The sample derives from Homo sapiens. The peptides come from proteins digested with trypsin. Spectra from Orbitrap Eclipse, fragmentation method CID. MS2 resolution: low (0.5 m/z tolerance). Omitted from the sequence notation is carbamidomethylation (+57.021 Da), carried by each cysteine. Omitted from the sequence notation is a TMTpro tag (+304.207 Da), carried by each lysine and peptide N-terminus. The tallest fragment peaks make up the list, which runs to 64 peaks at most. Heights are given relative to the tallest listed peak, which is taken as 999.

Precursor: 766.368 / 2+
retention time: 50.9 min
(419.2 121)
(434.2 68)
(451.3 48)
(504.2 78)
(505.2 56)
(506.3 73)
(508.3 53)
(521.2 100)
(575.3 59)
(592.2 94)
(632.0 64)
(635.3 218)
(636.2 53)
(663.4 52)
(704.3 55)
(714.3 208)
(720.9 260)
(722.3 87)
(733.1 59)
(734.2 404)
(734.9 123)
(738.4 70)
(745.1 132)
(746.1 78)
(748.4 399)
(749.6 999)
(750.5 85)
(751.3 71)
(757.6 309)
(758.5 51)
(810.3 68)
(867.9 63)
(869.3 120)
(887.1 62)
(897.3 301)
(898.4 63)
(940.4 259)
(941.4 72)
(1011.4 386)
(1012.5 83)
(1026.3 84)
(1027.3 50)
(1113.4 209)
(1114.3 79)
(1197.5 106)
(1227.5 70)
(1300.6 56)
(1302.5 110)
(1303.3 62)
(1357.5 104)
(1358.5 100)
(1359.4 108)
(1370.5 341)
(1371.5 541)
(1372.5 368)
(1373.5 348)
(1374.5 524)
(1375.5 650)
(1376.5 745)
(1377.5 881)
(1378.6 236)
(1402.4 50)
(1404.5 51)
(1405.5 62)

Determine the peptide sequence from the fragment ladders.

The neutral mass is 1530.721 Da for the 2+ precursor at m/z 766.368.

We read the y series from the C-terminus, starting from water plus a proton (19.018):
y? 521.2: +502.2 = an unread stretch
y? 592.2: +71.0 = A
y? 663.4: +71.2 = A
y? 810.3: +146.9 = F
y? 897.3: +87.0 = S
y? 1026.3: +129.0 = E
y? 1113.4: +87.1 = S
Beyond the last y ion, up to the whole peptide (MH+): 418.3 = N with the terminal +304.21

b ions in order from the N-terminus, measured from a proton (1.007):
b1 419.2: +418.2 = N with the terminal +304.21
b2 506.3: +87.1 = S
b3 635.3: +129.0 = E
b4 722.3: +87.0 = S
b5 869.3: +147.0 = F
b6 940.4: +71.1 = A
b7 1011.4: +71.0 = A
b8 1197.5: +186.1 = W
b9 1357.5: +160.0 = C(+57.02)
Whole peptide (MH+, less water) minus the last b ion: 156.2 = R

NSESFAAWCR is the matched peptide, and its calculated mass is 1530.721 Da.

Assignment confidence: 0.99
Ion assignments: y3 521.2, y4 592.2, y5 663.4, y6 810.3, y7 897.3, y8 1026.3, y9 1113.4, b1 419.2, b2 506.3, b3 635.3, b4 722.3, b5 869.3, b6 940.4, b7 1011.4, b8 1197.5, b9 1357.5, y3-NH3 504.2, b4-H2O 704.3, parent-H2O^2 757.6, b3 isotope 636.2, y7 isotope 898.4, b6 isotope 941.4, b7 isotope 1012.5, y8 isotope 1027.3, y9 isotope 1114.3, b9 isotope 1358.5